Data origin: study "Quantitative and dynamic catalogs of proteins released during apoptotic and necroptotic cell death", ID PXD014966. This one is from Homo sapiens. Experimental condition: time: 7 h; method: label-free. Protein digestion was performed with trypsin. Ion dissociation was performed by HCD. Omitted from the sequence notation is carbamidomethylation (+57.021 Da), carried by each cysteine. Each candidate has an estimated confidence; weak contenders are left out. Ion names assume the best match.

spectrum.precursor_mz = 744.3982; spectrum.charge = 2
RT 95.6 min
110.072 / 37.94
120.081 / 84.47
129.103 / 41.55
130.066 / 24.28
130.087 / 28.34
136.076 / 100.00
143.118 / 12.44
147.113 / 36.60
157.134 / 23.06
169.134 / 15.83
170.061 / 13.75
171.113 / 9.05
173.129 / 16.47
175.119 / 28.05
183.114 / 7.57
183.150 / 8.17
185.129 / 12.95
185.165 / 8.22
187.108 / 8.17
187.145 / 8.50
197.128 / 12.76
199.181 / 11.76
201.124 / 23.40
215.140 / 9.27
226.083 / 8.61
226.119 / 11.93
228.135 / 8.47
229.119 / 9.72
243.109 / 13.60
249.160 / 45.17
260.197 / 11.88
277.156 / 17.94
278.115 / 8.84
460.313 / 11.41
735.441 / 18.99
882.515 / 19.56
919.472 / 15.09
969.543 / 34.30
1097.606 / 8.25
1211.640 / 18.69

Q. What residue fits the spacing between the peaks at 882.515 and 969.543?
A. A difference of 87.028 is observed; it matches serine (S), residue mass 87.032.

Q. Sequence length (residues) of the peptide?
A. A total of 12 residues.

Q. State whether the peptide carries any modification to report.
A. None.

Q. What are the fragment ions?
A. 147.113 y1 +K, 260.197 y2 +L, 460.313 y4 +SL, 735.441 y6 +FQ, 882.515 y7 +F, 969.543 y8 +S, 1097.606 y9 +Q, 1211.640 y10 +N, 277.156 b2 +IY, 129.103 y1-H2O, 130.087 y1-NH3, 249.160 a2, 173.129 int(SL-CO), 183.114 int(SL-H2O), 201.124 int(SL), 243.109 int(NQ), 278.115 int(YN), 120.081 F immonium, 136.076 Y immonium

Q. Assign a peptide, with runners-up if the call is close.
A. IYNQSFFQSLLK
Assignment confidence: 99%
Could also be: none close